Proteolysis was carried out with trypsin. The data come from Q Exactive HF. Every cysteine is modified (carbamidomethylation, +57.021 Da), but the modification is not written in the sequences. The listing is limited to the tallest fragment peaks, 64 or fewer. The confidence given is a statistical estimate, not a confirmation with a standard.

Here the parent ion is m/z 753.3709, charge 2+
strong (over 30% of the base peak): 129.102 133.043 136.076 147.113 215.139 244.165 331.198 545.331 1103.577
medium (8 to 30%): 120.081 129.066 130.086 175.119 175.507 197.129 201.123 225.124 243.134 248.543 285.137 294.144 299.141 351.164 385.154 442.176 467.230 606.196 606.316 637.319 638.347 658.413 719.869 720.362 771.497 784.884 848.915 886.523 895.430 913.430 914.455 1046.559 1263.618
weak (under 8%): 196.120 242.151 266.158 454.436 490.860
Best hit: ELCGCDLLTISPK
Certainty: 0.99
Molecular formula: C63H108N16O22S2
Matched intensity: 66%
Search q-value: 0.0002
Order taken from the database: E1-L2, T9-I10
Matched peaks: y1-H2O+ 129.102, y1-NH3+ 130.086, imm C(cam) 133.043, y1+ 147.113, int. IS 201.123, a2+ 215.139, b2-H2O+ 225.124, b2+ 243.134, y2+ 244.165, y3+ 331.198, b3-H2O+ 385.154, b4-H2O+ 442.176, y5+ 545.331, y6+ 658.413, y7+ 771.497, y8+ 886.523, y9+ 1046.559, y10+ 1103.577, y11+ 1263.618